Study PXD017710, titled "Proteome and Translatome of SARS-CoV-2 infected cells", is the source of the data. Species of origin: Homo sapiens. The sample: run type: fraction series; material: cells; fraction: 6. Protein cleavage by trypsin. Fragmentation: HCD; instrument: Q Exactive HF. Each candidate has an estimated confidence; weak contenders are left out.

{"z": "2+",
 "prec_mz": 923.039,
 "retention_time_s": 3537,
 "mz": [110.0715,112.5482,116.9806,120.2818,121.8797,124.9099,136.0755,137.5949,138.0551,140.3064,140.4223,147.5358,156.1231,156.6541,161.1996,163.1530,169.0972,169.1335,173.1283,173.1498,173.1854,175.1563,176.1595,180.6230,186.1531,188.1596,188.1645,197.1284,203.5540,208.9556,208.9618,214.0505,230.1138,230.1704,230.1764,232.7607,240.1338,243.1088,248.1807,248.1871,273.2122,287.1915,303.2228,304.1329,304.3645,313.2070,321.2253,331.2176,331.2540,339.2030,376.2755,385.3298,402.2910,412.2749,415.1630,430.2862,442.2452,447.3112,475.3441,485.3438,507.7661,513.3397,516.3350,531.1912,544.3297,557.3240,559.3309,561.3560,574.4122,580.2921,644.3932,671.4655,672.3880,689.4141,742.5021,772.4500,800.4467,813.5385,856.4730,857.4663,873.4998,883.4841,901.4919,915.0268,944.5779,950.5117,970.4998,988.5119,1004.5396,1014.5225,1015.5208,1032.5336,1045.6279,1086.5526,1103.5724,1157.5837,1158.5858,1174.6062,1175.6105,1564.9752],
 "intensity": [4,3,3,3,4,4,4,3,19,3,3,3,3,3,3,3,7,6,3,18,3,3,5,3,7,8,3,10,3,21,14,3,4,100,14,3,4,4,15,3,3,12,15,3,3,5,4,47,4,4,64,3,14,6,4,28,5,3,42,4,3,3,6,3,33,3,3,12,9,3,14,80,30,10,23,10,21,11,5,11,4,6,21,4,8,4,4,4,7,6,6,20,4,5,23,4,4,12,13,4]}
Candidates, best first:
* (tmt)-TVNQQTMAAPVVK(tmt) (confidence 0.99)
Modified residues: a TMT 6/10/11-plex tag on the N-terminus and a TMT 6/10/11-plex tag on K13 | Elemental formula: C75[13C]8H143N19[15N]2O23S | Backbone bonds with an ion: 12 of 12 | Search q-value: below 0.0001
Peak identities: 376.2755 [y1], 475.3441 [y2], 574.4122 [y3], 671.4655 [y4], 742.5021 [y5], 813.5385 [y6], 944.5779 [y7], 1045.6279 [y8], 331.2176 [b1], 430.2862 [b2], 544.3297 [b3], 672.3880 [b4], 800.4467 [b5], 901.4919 [b6], 1032.5336 [b7], 1103.5724 [b8], 1174.6062 [b9], 412.2749 [b2-H2O], 883.4841 [b6-H2O], 1014.5225 [b7-H2O], 1086.5526 [b8-NH3], 1157.5837 [b9-NH3], 303.2228 [a1], 402.2910 [a2], 516.3350 [a3], 644.3932 [a4], 772.4500 [a5], 873.4998 [a6], 1004.5396 [a7], 169.0972 [internal-AP], 169.1335 [internal-PV-CO], 197.1284 [internal-PV], 230.1138 [internal-QT], 240.1338 [internal-AAP], 243.1088 [internal-NQ], 304.1329 [internal-TMA], 339.2030 [internal-AAPV], 230.1704 [tag ion], 1015.5208 [b7-H2O M+1], 1158.5858 [b9-NH3 M+1], 1175.6105 [b9 M+1]